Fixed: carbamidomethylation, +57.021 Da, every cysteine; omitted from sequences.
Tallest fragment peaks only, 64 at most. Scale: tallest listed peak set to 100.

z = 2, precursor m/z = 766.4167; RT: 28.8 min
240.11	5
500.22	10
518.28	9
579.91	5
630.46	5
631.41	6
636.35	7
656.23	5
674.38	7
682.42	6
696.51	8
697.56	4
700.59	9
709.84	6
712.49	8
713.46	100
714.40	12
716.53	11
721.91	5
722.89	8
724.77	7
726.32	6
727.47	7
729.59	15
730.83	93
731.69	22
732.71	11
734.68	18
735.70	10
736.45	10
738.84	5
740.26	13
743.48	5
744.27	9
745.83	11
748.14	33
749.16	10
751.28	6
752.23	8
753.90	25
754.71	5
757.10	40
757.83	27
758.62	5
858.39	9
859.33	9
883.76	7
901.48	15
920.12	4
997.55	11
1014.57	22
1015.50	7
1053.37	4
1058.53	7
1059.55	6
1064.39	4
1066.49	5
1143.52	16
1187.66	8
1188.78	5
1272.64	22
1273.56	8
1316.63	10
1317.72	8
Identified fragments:
y4 518.28
y5 +I 631.41
y7 +QV 858.39
y9 +SL 1058.53
y10 +E 1187.66
y11 +E 1316.63
y12++ +K 722.89
b6 674.38
b8 +QV 901.48
b9 +I 1014.57
b10 +E 1143.52
b11 +E 1272.64
y4-H2O 500.22
y6-H2O 712.49
y6-NH3 713.46
b6-H2O 656.23
b9-NH3 997.55
precursor-H2O++ 757.10
y6-NH3 M+1 714.40
b9 M+1 1015.50
y9 M+1 1059.55
y10 M+1 1188.78
b11 M+1 1273.56
y11 M+1 1317.72
Candidate peptides:
1. SKEESLQVIEEKI (0.99)
Mods: none; Precursor error: +3.1 ppm; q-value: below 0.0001; Observed mass: 1530.819 Da; Order not shown by the fragments: S5-L6, Q7-V8, K12-I13

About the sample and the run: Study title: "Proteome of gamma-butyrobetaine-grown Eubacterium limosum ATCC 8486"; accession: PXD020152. Sample species: Eubacterium limosum. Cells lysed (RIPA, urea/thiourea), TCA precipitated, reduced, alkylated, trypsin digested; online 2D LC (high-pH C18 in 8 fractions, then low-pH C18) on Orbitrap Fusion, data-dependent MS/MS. The peptides come from proteins digested with trypsin. Tandem mass spectra were obtained on Orbitrap Fusion. Low-resolution MS/MS; allow 0.5 m/z on fragment masses.